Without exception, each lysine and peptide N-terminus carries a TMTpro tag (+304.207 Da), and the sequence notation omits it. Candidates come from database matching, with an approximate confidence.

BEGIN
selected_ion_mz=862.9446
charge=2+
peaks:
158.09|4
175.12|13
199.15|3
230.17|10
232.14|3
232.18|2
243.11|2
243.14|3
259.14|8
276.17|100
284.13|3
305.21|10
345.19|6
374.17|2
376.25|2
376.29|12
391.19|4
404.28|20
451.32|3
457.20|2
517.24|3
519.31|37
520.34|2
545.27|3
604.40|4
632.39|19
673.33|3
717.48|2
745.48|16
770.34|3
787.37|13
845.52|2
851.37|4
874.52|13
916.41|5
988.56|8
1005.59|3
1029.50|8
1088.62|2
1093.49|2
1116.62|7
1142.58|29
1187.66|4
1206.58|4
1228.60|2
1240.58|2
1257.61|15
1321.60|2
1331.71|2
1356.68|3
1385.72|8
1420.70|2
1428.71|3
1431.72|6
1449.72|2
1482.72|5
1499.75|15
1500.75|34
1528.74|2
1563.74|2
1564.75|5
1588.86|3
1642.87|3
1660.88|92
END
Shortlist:
#1 VDILENQAM[+15.9949]DTR (secure, 99%)
Mods: oxidation on M9
Chemical formula: C65[13C]7H122N18[15N]2O26S
Bond coverage: 11 of 11
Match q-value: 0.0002
Source protein: Glutathione S-transferase Mu 2 (Gstm2, P15626)
Location: 97-108
Organism: Mus musculus
Neutral mass: 1723.875 Da
Annotation: 276.17 y2, 519.31 b2, 1142.58 y10-CH4SO, 404.28 b1, 632.39 b3, 745.48 b4, 1257.61 y11-CH4SO, 874.52 b5, 175.12 y1, 787.37 y7-CH4SO, 376.29 a1, 305.21 whole tag, 1385.72 b10-CH4SO, 259.14 y2-NH3, 1029.50 y9-CH4SO, 988.56 b6, 1116.62 b7, 1431.72 b10-H2O, 916.41 y8-CH4SO, 1206.58 y10, 391.19 y3, 1187.66 b8, 604.40 a3, 158.09 y1-NH3, 851.37 y7, 545.27 y5-CH4SO, 673.33 y6-CH4SO, 243.11 int NQ, 1088.62 a7, 374.17 y3-NH3, 1321.60 y11, 717.48 a4, 1093.49 y9, 1449.72 b10

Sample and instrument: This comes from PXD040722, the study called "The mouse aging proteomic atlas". Source species: Mus musculus. For digestion, trypsin was used. Source instrument: Orbitrap Fusion Lumos.